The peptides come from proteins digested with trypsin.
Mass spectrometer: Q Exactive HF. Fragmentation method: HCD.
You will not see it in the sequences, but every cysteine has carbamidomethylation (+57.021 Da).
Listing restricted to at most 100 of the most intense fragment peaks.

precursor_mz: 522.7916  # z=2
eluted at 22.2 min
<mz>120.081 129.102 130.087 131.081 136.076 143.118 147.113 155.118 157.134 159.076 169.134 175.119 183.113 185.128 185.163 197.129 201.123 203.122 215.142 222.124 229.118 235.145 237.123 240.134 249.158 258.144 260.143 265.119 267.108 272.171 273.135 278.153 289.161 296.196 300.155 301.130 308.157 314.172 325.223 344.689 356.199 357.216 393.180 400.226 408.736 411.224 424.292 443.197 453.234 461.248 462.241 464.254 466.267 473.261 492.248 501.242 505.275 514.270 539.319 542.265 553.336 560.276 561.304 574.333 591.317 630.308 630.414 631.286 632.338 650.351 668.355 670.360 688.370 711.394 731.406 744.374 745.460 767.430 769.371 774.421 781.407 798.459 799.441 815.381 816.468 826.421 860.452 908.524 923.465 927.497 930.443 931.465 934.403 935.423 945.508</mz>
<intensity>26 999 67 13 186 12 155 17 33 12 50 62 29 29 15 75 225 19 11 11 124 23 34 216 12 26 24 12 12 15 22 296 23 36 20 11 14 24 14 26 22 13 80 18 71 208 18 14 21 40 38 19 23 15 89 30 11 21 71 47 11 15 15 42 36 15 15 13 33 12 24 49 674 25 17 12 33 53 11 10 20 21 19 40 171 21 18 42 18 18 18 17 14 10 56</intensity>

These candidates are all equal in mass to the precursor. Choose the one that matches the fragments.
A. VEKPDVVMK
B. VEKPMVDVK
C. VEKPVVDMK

Answer: C
Matched b and y ion counts: 13 for A, 10 for B and 15 for C.

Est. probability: 99%
Peak assignments: 129.10: y1-H2O | 688.37: y6 | 278.15: y2 | 201.12: a2 | 240.13: EK-H2O internal | 411.22: PVVD internal | 816.47: y7 | 147.11: y1 | 229.12: b2 | 492.25: y4 | 393.18: y3 | 197.13: PV internal | 408.74: y7++ | 130.09: y1-NH3 | 945.51: y8 | 767.43: b7 | 169.13: PV-CO internal | 670.36: y6-H2O | 542.27: PVVDM internal | 296.20: PVV internal | 591.32: y5 | 344.69: y6++ | 258.14: EK internal | 260.14: y2-H2O | 314.17: VVD internal | 798.46: y7-H2O | 464.25: y8-H2O++ | 799.44: y7-NH3 | 424.29: KPVV internal | 400.23: y7-NH3++ | 927.50: y8-H2O | 473.26: y8++ | 325.22: KPV internal | 357.22: b3 | 553.34: b5